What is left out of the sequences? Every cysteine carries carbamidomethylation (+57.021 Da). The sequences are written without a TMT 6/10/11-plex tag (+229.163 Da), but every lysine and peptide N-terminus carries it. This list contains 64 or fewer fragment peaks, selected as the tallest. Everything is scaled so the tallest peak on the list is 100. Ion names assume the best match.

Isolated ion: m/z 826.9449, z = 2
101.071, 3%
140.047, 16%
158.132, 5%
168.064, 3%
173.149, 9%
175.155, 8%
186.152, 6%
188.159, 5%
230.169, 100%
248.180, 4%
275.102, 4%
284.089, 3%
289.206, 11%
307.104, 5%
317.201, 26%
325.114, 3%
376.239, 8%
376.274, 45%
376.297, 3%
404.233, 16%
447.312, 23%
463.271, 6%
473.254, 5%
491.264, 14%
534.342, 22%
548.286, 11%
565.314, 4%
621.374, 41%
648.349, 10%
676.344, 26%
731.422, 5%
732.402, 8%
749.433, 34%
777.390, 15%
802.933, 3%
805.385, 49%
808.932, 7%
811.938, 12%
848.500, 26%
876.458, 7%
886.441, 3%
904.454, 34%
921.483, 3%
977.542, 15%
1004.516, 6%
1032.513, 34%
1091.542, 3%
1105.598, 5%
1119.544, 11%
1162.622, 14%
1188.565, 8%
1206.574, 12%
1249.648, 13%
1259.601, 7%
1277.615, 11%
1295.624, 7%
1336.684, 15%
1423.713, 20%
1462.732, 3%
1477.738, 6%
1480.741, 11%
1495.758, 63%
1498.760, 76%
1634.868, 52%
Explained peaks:
* 376.274 = y_1
* 447.312 = y_2
* 534.342 = y_3
* 621.374 = y_4
* 749.433 = y_5
* 848.500 = y_6
* 977.542 = y_7
* 1105.598 = y_8
* 1162.622 = y_9
* 1249.648 = y_10
* 1336.684 = y_11
* 317.201 = b_1
* 404.233 = b_2
* 491.264 = b_3
* 548.286 = b_4
* 676.344 = b_5
* 805.385 = b_6
* 904.454 = b_7
* 1032.513 = b_8
* 1119.544 = b_9
* 1206.574 = b_10
* 1277.615 = b_11
* 731.422 = y_5-H2O
* 732.402 = y_5-NH3
* 473.254 = b_3-H2O
* 886.441 = b_7-H2O
* 1188.565 = b_10-H2O
* 1259.601 = b_11-H2O
* 289.206 = a_1
* 376.239 = a_2
* 463.271 = a_3
* 648.349 = a_5
* 777.390 = a_6
* 876.458 = a_7
* 1004.516 = a_8
* 1091.542 = a_9
* 101.071 = Q immonium
* 230.169 = whole tag
Matches:
1. SSSGQEVQSSAK	99%
PTMs: only the fixed ones; Precursor error: -1.8 ppm; Share of listed intensity explained: 67%; Cleavages seen: 11 of 11; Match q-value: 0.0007; Protein: Keratin, type I cytoskeletal 9 (KRT9, P35527); Position in protein: 357-368; Specificity: one end was not made by the enzyme

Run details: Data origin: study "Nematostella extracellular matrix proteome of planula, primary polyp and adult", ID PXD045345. The sample is from Nematostella vectensis. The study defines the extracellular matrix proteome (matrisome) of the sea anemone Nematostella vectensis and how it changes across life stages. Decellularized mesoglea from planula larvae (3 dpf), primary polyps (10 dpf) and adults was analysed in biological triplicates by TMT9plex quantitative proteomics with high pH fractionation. Sample conditions: material: decellularized mesoglea (extracellular matrix). The sample was digested using trypsin. Source instrument: Q Exactive.